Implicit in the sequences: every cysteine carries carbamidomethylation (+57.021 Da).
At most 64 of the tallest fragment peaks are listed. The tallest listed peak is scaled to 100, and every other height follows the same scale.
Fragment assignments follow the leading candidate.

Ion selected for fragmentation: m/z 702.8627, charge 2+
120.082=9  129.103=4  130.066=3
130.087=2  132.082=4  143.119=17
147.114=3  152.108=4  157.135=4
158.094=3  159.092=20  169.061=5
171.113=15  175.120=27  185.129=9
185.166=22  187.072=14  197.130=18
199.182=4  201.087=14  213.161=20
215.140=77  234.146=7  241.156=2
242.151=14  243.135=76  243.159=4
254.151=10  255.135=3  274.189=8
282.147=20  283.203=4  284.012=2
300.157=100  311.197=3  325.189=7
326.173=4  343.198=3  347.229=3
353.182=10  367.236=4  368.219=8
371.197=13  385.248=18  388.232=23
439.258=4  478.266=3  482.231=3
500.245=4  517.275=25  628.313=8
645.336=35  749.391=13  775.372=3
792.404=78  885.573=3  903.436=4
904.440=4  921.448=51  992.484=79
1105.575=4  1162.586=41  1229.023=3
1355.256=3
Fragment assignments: y1 +R at 175.120; y2 +V at 274.189; y3 +N at 388.232; y4 +E at 517.275; y5 +Q at 645.336; y6 +F at 792.404; y7 +E at 921.448; y8 +A at 992.484; y9 +L at 1105.575; y10 +G at 1162.586; b2 +LE at 243.135; b3 +G at 300.157; y1-NH3 at 158.094; y4-NH3 at 500.245; y5-NH3 at 628.313; y6-NH3 at 775.372; y7-H2O at 903.436; b3-H2O at 282.147; a2 at 215.140; int(GL-CO) at 143.119; int(LA-CO) at 157.135; int(EG-H2O) at 169.061; int(GL) at 171.113; int(LA) at 185.129; int(EG) at 187.072; int(AE) at 201.087; int(GLA) at 242.151; int(EGLA) at 371.197; F immonium at 120.082; y7-H2O 13C at 904.440
Call: LEGLAEFQENVR
Chance of being right: 99%
Modifications: none
Formula: C61H97N17O21
Intensity explained: 78%
Protein match: Kinetochore protein Spc25 (SPC25, Q9HBM1)
Taxon: Homo sapiens
Observed mass: 1403.711 Da
Residues the ladder does not order: L1-E2

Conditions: Organism: Homo sapiens. Fragmentation was done with HCD.